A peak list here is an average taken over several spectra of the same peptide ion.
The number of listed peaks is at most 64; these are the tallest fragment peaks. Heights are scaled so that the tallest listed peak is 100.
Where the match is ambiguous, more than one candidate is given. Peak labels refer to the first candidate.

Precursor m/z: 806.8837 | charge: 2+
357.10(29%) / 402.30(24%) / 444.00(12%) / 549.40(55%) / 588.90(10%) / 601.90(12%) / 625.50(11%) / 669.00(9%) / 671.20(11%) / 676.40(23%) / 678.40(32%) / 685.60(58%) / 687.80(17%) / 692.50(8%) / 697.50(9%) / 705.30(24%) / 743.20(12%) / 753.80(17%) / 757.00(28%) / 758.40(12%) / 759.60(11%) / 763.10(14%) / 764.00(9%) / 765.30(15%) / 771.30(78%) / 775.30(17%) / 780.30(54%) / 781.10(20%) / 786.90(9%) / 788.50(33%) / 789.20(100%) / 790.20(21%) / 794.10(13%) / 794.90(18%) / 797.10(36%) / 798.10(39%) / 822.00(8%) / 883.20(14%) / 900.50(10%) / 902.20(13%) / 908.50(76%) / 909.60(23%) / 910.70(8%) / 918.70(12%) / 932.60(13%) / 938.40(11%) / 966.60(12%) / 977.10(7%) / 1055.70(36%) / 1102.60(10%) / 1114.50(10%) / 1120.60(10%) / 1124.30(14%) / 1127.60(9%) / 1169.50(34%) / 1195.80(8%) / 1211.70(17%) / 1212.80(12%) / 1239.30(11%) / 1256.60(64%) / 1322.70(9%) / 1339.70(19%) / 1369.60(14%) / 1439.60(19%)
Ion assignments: 402.30 (y3), 549.40 (y4), 678.40 (y5), 908.50 (y7), 1055.70 (y8), 1169.50 (y9), 1256.60 (y10), 1369.60 (y11), 685.60 (y11^2+), 357.10 (b3), 705.30 (b6), 1211.70 (b10), 1339.70 (b11), 788.50 (b7-H2O), 1322.70 (b11-NH3), 798.10 (prec-H2O^2+), 909.60 (y7 13C), 1212.80 (b10 13C)
Suggested sequence: NELSNFTEEFQVR
ID confidence: 0.99
Next best: none in contention
Mods: none
Monoisotopic mass: 1611.7529 Da
Matched intensity: 43%
Bonds covered: 9 of 12
Source protein: Spindle pole body component alp6 (alp6, Q9USQ2)
Protein's organism: Schizosaccharomyces pombe
Residues the ladder does not order: N1-E2, T7-E8, V12-R13

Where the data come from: organism=Schizosaccharomyces pombe. Fragmentation type: CID. Fragment tolerance: 0.5 m/z.